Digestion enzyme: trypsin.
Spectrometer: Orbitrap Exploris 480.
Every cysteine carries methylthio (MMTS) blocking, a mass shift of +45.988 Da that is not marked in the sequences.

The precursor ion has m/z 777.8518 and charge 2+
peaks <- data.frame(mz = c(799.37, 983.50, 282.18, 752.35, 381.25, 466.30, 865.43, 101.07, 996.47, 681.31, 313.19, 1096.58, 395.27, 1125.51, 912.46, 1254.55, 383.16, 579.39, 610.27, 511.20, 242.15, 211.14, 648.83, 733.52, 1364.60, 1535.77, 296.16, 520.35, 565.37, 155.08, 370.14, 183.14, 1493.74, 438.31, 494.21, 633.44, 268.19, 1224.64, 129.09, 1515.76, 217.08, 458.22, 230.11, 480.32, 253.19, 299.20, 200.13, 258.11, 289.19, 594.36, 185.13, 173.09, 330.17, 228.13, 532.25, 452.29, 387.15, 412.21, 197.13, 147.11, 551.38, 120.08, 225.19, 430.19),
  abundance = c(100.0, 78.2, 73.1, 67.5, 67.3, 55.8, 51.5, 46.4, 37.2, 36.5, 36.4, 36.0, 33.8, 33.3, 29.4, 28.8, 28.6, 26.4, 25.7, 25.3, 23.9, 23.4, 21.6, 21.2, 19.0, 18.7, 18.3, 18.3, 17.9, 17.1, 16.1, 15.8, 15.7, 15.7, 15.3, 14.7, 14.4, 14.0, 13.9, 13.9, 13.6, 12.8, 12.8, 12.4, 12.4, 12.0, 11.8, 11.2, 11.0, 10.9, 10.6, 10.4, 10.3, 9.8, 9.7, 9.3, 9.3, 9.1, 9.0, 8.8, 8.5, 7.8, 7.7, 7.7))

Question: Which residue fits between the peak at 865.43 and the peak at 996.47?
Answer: Gap: 131.04 | Match: methionine (M) | Residue mass: 131.04

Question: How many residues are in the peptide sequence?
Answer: It contains 14 residues.

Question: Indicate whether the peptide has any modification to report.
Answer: No modifications to list.

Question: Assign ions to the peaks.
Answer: {"imm. Q": 101.07, "y1": 147.11, "b2-H2O": 155.08, "b2": 173.09, "int(AAV)": 242.15, "int(QEE)": 387.15, "b4": 430.19, "y4": 511.20, "y5": 610.27, "y6": 681.31, "y7": 752.35, "y8": 865.43, "y9": 996.47, "y10": 1125.51, "y11": 1254.55, "y12-H2O": 1364.60}

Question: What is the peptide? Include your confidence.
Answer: ATQEEMLAAVQSCK [almost certain, 99%]
Probable co-eluting peptide: TDIQIALPSGYYGR [z=2] - b2 217.08, b3 330.17, b4 458.22, y7 799.37, y8 912.46, y9 983.50, y10 1096.58, y11 1224.64